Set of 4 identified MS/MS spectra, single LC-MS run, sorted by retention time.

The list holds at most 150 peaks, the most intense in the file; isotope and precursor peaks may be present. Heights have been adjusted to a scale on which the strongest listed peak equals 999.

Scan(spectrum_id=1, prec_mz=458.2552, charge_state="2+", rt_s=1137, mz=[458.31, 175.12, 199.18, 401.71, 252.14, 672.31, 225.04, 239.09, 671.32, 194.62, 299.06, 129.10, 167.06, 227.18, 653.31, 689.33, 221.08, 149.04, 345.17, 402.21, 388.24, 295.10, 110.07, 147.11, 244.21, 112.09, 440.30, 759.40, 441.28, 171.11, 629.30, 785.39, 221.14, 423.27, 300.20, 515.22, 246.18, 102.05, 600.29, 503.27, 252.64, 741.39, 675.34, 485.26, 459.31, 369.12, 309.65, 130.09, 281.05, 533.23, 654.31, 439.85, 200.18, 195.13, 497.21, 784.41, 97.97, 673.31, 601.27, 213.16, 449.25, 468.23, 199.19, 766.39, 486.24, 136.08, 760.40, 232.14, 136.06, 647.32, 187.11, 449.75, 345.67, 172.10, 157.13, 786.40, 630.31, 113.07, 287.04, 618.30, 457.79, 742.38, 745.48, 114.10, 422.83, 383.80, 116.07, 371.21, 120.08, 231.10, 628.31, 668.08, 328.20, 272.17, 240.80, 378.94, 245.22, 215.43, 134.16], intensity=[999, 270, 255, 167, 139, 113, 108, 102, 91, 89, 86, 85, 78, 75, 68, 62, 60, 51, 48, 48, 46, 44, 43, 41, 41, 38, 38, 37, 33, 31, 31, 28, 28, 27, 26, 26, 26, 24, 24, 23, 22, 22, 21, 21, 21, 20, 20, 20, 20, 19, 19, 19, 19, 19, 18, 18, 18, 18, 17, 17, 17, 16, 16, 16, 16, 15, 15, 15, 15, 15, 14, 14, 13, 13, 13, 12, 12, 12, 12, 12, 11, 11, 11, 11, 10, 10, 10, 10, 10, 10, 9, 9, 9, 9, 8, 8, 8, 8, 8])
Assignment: IIADDGRR
Certainty: 99%
Calculated monoisotopic mass: 914.4934 Da
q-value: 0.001
From protein: phosphatidylinositol 3-kinase (EHI_095130, C4M4S6)
Species: Entamoeba histolytica
Order taken from the database: G6-R7
Ions assigned: immonium R-NH3 at 112.09; y1 at 175.12; a2 at 199.18; a2 isotope at 200.18; b2 at 227.18; y4 2+ at 252.14; y4 2+ isotope at 252.64; y5 2+ at 309.65; y6 2+ at 345.17; y6 2+ isotope at 345.67; y3-NH3 at 371.21; y3 at 388.24; y7 2+ at 401.71; y7 2+ isotope at 402.21; p-H2O 2+ at 449.25; p-H2O 2+ isotope at 449.75; y4-H2O at 485.26; y4-NH3 at 486.24; y4 at 503.27; y5-H2O at 600.29; y5-NH3 at 601.27; y5 at 618.30; y6-H2O at 671.32; y6-NH3 at 672.31; y6-NH3 isotope at 673.31; y6 at 689.33; b7 at 741.39; b7 isotope at 742.38; y7-H2O at 784.41; y7-NH3 at 785.39; y7-NH3 isotope at 786.40

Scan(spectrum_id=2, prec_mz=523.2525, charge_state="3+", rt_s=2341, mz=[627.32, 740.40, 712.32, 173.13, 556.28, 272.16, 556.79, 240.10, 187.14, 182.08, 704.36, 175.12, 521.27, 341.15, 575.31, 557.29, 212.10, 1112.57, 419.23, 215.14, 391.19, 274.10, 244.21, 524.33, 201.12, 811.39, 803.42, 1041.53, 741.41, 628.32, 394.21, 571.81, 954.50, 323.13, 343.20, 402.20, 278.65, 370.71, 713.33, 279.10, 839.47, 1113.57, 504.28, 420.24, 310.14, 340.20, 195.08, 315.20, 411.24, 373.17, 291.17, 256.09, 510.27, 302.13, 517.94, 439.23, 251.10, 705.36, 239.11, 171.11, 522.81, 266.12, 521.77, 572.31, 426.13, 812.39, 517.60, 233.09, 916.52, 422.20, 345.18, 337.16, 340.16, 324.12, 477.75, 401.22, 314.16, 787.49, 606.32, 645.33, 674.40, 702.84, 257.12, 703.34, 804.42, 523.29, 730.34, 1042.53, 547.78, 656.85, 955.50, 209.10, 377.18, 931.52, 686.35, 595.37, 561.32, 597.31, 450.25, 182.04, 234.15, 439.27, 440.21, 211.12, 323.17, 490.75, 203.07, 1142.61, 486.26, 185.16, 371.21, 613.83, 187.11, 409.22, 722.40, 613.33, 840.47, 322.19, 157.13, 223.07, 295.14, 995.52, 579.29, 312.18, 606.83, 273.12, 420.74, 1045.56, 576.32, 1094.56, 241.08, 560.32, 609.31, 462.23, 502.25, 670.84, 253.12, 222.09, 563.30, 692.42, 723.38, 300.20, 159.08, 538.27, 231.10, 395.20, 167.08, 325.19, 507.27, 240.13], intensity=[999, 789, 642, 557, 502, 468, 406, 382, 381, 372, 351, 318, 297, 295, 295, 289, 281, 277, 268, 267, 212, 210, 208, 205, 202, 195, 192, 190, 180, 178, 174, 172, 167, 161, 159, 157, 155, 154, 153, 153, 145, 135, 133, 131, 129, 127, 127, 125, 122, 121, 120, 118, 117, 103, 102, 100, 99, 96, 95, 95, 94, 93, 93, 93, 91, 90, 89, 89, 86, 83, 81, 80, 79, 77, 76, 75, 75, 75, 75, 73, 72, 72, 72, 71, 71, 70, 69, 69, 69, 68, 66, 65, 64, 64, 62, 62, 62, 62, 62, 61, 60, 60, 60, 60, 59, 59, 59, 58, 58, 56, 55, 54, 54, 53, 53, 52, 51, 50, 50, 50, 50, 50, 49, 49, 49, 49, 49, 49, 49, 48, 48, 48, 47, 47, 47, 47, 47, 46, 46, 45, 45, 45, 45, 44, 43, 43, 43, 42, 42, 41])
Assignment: YDM(ox)PNKVEAITDR
Certainty: 99%
Calculated monoisotopic mass: 1566.7348 Da
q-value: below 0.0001
From protein: PRA1 family protein (EHI_011900, C4LTI4)
Species: Entamoeba histolytica
Order taken from the database: T11-D12
Ions assigned: y1 at 175.12; a2 at 251.10; y2-NH3 at 273.12; b2 at 279.10; y3 at 391.19; b3 at 426.13; y4 at 504.28; y10 2+ at 571.81; y10 2+ isotope at 572.31; y5 at 575.31; y5 isotope at 576.32; y11-CH4SO 2+ at 613.33; y11-CH4SO 2+ isotope at 613.83; y11 2+ at 645.33; y12-CH4SO 2+ at 670.84; y6-H2O at 686.35; y12 2+ at 702.84; y12 2+ isotope at 703.34; y6 at 704.36; y6 isotope at 705.36; y7 at 803.42; y7 isotope at 804.42; y8 at 931.52; y9 at 1045.56; y10 at 1142.61
Likely co-fragmented peptide: QQTVASDVLAHQGSK (3+), giving y2 at 234.15; b2 at 257.12; y3 at 291.17; y4 at 419.23; y5 at 556.28; y6 at 627.32; b7 at 730.34; y7 at 740.40; y8 at 839.47; y9 at 954.50; y10 at 1041.53; y11 at 1112.57

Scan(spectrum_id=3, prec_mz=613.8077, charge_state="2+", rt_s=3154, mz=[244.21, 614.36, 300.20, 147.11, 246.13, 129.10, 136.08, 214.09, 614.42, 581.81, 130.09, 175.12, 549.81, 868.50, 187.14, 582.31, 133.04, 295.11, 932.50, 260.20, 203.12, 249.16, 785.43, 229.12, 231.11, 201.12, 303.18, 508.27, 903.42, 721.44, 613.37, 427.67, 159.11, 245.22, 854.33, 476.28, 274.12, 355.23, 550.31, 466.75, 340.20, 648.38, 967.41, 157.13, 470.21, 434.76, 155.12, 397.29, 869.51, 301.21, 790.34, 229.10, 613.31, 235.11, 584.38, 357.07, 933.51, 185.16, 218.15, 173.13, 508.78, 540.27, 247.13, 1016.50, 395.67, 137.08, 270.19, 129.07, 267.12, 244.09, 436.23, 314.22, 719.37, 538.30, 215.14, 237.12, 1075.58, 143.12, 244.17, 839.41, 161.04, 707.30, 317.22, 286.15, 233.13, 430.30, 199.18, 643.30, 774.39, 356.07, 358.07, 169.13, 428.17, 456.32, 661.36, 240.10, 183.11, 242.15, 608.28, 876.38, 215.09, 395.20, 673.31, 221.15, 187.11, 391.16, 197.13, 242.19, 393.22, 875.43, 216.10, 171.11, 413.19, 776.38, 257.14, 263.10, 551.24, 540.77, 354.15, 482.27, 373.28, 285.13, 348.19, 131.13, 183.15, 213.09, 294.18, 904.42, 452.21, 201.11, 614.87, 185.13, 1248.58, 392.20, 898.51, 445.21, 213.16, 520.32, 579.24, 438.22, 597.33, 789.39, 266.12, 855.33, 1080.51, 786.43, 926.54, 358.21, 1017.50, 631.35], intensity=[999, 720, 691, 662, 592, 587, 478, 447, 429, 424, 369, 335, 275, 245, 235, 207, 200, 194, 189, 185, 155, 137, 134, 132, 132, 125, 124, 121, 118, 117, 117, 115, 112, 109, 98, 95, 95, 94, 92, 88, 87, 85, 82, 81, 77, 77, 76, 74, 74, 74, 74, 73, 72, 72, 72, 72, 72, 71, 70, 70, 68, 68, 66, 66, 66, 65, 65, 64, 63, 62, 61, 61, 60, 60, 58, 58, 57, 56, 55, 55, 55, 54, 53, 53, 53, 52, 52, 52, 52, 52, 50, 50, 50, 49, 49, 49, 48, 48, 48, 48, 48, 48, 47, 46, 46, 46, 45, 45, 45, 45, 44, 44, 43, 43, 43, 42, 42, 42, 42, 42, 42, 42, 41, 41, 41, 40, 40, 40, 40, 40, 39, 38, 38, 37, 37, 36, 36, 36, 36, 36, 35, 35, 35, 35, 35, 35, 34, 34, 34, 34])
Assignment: FM(ox)FHQM(ox)LLK
Certainty: 99%
Calculated monoisotopic mass: 1225.5988 Da
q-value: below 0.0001
From protein: Aspartate--ammonia ligase, putative (EHI_148470, C4LT17)
Species: Entamoeba histolytica
Order taken from the database: none
Ions assigned: y1-H2O at 129.10; y1-NH3 at 130.09; y1 at 147.11; b2-CH4SO at 231.11; y2-H2O at 242.19; y2 at 260.20; a2 at 267.12; b2 at 295.11; b5 2+ at 354.15; y3 at 373.28; y6 2+ at 393.22; b6 2+ at 427.67; b6 2+ isotope at 428.17; y7-CH4SO 2+ at 434.76; y4-CH4SO at 456.32; y7 2+ at 466.75; y8-CH4SO 2+ at 508.27; y8-CH4SO 2+ isotope at 508.78; y4 at 520.32; y8 2+ at 540.27; y8 2+ isotope at 540.77; a4 at 551.24; b4 at 579.24; p-CH4SO 2+ at 581.81; p-CH4SO 2+ isotope at 582.31; y5-CH4SO at 584.38; y5-NH3 at 631.35; b5-CH4SO at 643.30; y5 at 648.38; b5 at 707.30; y6-CH4SO at 721.44; y6 at 785.43; y6 isotope at 786.43; b6-CH4SO at 790.34; b6 at 854.33; b6 isotope at 855.33; y7-CH4SO at 868.50; y7-CH4SO isotope at 869.51; b7-CH4SO at 903.42; b7-CH4SO isotope at 904.42; y7 at 932.50; b7 at 967.41; b8-CH4SO at 1016.50; b8-CH4SO isotope at 1017.50; b8 at 1080.51

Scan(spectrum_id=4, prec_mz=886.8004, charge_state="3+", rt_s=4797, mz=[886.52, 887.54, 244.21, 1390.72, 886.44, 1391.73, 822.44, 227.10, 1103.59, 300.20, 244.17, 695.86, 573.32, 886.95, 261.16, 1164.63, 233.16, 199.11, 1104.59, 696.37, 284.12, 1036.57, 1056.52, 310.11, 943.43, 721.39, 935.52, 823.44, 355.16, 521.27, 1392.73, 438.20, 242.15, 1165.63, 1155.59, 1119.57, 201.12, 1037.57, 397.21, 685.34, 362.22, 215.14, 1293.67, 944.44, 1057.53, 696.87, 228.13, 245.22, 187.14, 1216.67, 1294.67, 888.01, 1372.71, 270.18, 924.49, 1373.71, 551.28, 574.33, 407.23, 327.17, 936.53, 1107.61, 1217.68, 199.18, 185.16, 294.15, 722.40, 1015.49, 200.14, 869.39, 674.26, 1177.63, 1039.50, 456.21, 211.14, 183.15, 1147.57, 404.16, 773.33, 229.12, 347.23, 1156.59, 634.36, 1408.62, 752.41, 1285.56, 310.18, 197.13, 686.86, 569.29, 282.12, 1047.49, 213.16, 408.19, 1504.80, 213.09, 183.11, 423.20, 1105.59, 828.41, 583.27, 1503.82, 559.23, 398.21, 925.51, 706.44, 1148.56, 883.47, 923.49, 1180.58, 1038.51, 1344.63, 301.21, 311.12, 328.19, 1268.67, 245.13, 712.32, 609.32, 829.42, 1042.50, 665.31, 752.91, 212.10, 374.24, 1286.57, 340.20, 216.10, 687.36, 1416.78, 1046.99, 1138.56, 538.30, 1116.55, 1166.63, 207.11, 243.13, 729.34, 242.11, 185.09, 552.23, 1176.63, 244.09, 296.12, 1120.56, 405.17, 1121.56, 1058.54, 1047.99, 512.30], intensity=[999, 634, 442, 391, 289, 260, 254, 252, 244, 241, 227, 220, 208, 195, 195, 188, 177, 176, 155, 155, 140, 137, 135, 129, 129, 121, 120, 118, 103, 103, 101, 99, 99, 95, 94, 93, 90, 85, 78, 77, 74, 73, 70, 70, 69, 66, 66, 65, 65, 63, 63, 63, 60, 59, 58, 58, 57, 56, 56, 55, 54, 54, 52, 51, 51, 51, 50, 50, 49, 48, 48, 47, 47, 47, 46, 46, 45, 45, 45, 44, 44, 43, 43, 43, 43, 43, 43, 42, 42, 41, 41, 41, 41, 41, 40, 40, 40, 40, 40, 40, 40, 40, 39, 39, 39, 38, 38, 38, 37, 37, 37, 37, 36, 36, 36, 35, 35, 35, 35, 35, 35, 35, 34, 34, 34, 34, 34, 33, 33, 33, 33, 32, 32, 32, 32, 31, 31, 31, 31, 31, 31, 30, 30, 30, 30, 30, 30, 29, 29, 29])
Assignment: GIVSNEEVDIVLPEGATITSINYPK
Certainty: 99%
Calculated monoisotopic mass: 2657.3800 Da
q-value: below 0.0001
Order taken from the database: G1-V3, S4-E7, P24-K25
Ions assigned: y2 at 244.17; b3 at 270.18; internal PEG at 284.12; internal VDI at 328.19; internal PEGA at 355.16; internal LPEG at 397.21; internal LPEG isotope at 398.21; y3 at 407.23; internal PEGAT at 456.21; y4 at 521.27; internal PEGATI at 569.29; b6-NH3 at 583.27; y5 at 634.36; y13-H2O 2+ at 686.86; y13-H2O 2+ isotope at 687.36; y13 2+ at 695.86; y13 2+ isotope at 696.37; y13 2+ 2nd isotope at 696.87; b7-NH3 at 712.32; y6 at 721.39; y6 isotope at 722.40; b7 at 729.34; y14 2+ at 752.41; y14 2+ isotope at 752.91; y7 at 822.44; y7 isotope at 823.44; b8 at 828.41; b8 isotope at 829.42; y8 at 935.52; y8 isotope at 936.53; b9 at 943.43; b9 isotope at 944.44; y9 at 1036.57; y9 isotope at 1037.57; b10-H2O at 1038.51; b10-NH3 at 1039.50; b10 at 1056.52; b10 isotope at 1057.53; b10 2nd isotope at 1058.54; y10 at 1107.61; b11-NH3 at 1138.56; b11 at 1155.59; b11 isotope at 1156.59; y11 at 1164.63; y11 isotope at 1165.63; y11 2nd isotope at 1166.63; b12 at 1268.67; y12 at 1293.67; y12 isotope at 1294.67; y13-H2O at 1372.71; y13-H2O isotope at 1373.71; y13 at 1390.72; y13 isotope at 1391.73; y13 2nd isotope at 1392.73; y14 at 1503.82

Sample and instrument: Species sampled: Entamoeba histolytica HM-1:IMSS. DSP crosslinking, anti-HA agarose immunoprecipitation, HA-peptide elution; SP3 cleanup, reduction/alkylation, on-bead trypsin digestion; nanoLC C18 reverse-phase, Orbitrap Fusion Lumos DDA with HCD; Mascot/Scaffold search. Experimental condition: strain: HM-1:IMSS; material: trophozoites; genotype: empty vector (pEhEx-HA mock); treatment: DSP crosslinking; medium: BIS medium; extract: anti-HA co-immunoprecipitation eluate. For digestion, trypsin was used. Analysis was carried out on Orbitrap Fusion Lumos.